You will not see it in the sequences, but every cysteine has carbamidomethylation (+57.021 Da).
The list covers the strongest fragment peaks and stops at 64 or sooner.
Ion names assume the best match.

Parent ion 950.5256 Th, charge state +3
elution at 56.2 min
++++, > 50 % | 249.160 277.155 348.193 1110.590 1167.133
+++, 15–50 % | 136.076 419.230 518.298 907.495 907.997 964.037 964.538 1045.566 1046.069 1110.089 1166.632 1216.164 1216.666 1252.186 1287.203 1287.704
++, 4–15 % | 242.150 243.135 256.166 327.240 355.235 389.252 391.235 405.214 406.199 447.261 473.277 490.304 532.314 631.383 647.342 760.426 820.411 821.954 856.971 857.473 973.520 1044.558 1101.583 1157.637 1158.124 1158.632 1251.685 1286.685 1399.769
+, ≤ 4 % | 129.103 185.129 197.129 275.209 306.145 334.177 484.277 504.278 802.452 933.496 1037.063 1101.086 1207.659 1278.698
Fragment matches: {"129.103": "y1-H2O", "136.076": "Imm-Y", "185.129": "int(LA)", "242.150": "int(AAV)", "243.135": "int(LE)", "249.160": "a2", "256.166": "int(LAA)", "275.209": "y2", "277.155": "b2", "348.193": "b3", "355.235": "int(LAAV)", "389.252": "y3", "391.235": "a4", "406.199": "int(LEY)", "419.230": "b4", "490.304": "a5", "504.278": "y4", "518.298": "b5", "631.383": "b6", "760.426": "b7", "802.452": "y7", "856.971": "y16^2+", "857.473": "y16^2+ isotope", "907.495": "y17^2+", "907.997": "y17^2+ isotope", "964.037": "y18^2+", "964.538": "y18^2+ isotope", "973.520": "y9", "1037.063": "y19-NH3^2+", "1044.558": "y10", "1045.566": "y19^2+", "1046.069": "y19^2+ isotope", "1101.086": "y20-H2O^2+", "1101.583": "y20-NH3^2+", "1110.089": "y20^2+", "1110.590": "y20^2+ isotope", "1157.637": "y11", "1158.124": "y21-NH3^2+", "1158.632": "y21-NH3^2+ isotope", "1166.632": "y21^2+", "1167.133": "y21^2+ isotope", "1207.659": "y22-NH3^2+", "1216.164": "y22^2+", "1216.666": "y22^2+ isotope", "1251.685": "y23^2+", "1252.186": "y23^2+ isotope", "1278.698": "y24-NH3^2+", "1286.685": "y12", "1287.203": "y24^2+", "1287.704": "y24^2+ isotope", "1399.769": "y13"}
Matches:
* YLAAVLEYLTAEILELAGNAARDNKK, 0.99
Chemical formula: C128H209N33O40
Calculated mass: 2848.5335 Da
Precursor error: +7.5 ppm
Intensity explained: 94%
Backbone bonds with an ion: 18 of 25
Precursor neutral mass: 2848.555 Da

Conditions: Material from Homo sapiens was analysed. Experimental condition: clinical group: histologically normal; time: fetal; material: ovary; extract: basic reversed-phase peptide fractionation; method: basic reversed-phase fractionation, LTQ Orbitrap Velos; fraction: 05. Fragmented using HCD.